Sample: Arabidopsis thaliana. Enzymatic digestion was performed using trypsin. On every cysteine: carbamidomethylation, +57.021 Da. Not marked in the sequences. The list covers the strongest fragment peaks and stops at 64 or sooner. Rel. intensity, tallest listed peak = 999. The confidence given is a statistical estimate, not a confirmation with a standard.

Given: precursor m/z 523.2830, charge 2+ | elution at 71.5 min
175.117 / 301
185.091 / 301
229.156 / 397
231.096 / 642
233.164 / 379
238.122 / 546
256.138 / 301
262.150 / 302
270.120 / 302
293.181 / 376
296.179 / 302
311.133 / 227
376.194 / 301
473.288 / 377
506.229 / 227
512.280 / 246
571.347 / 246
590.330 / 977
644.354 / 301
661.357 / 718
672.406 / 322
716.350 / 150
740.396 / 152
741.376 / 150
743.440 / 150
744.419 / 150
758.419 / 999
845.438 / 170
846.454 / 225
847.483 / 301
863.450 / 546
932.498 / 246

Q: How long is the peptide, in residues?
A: The peptide has 10 residues.

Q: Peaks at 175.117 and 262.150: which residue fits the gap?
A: The residue mass of serine (S) is 87.032, which matches the gap of 87.033.

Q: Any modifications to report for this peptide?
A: The answer is no.

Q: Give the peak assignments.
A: y1 = 175.117, y2 = 262.150, y3 = 376.194, y5 = 590.330, y6 = 661.357, y7 = 758.419, y8 = 845.438, y9 = 932.498, y7-18 = 740.396, y7-17 = 741.376

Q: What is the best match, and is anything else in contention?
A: LSSPATLNSR
Estimated confidence: 0.99